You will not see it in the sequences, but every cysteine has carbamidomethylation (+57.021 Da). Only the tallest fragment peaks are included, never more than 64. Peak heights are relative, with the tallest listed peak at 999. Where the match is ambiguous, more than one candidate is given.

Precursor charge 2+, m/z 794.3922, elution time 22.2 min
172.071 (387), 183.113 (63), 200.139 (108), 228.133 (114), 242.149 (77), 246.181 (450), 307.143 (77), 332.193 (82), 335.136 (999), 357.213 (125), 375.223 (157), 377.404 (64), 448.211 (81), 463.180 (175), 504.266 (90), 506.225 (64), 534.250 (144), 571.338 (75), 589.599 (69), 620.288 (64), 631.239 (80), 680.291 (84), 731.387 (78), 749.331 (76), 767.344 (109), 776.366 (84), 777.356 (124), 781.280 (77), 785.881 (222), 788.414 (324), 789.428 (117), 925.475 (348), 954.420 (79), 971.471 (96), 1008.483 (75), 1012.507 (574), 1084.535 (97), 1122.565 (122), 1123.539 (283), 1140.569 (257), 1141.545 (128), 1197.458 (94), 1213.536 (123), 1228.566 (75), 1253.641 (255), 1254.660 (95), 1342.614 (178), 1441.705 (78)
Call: NGYLQSHGNLEEVK
Match confidence: 0.99
Not ruled out: none in contention
Mods: none
Error: +0.6 ppm
Matched intensity: 74%
Backbone bonds with an ion: 10 of 13
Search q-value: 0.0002
Order taken from the database: N1-G2, N9-L10, V13-K14
Ion assignments:
y2+ 246.18
y3+ 375.22
y4+ 504.27
y6+ 731.39
y7+ 788.41
y8+ 925.48
y9+ 1012.51
y10+ 1140.57
y11+ 1253.64
b2+ 172.07
b3+ 335.14
b4+ 448.21
b10+ 1084.54
b11+ 1213.54
b12+ 1342.61
y3-H2O+ 357.21
y10-H2O+ 1122.57
y10-NH3+ 1123.54
b9-NH3+ 954.42
b10-NH3++ 534.25
a3+ 307.14
prec-NH3++ 785.88
int(NL-CO) 200.14
int(NL) 228.13
int(LQ) 242.15

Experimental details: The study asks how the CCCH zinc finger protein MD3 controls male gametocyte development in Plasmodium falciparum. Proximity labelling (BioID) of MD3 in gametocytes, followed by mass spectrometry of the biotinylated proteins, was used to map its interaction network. Recorded for this sample: organism: Plasmodium falciparum. The protease used was trypsin. Peptide fragmentation: HCD.